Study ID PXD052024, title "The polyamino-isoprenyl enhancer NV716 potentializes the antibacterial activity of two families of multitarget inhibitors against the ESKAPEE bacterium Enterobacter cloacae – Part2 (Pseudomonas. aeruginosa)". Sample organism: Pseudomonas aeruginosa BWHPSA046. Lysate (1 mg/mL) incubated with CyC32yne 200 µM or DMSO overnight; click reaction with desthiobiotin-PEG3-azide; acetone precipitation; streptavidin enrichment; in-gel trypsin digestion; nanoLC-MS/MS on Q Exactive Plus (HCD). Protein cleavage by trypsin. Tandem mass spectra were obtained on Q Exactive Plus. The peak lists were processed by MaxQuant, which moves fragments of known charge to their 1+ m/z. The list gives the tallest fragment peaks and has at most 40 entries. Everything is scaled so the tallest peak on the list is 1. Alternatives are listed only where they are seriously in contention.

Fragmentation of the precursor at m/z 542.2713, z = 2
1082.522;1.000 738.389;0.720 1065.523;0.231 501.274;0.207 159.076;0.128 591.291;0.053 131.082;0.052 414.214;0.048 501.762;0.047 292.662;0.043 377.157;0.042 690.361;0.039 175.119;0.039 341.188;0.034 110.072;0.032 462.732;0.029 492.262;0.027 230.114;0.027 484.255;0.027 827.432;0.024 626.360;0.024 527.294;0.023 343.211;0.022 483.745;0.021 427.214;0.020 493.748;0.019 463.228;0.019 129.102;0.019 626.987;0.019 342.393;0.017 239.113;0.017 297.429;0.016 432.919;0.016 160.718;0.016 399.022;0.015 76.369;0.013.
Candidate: QQHVTM(ox)PAR (confidence 90%)
Monoisotopic mass: 1082.5291 Da | Mass error: -1.0 ppm | Explained intensity: 11% | Cleavages seen: 5 of 8 | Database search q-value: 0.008 | Source protein: Glutamine synthetase (glnA, Q9HU65) | Location: 28-36 | Organism: Pseudomonas aeruginosa | Observed mass: 1082.528 Da | Order not fixed by the main ion series: T5-M6, P7-A8
Ion assignments:
imm(H): 110.072
y1: 175.119
b2-H2O: 239.113
y3: 343.211
b3-NH3: 377.157
y7(2+): 414.214
y5-CH4SO: 527.294
y5: 591.291
y6-CH4SO: 626.360
y6: 690.361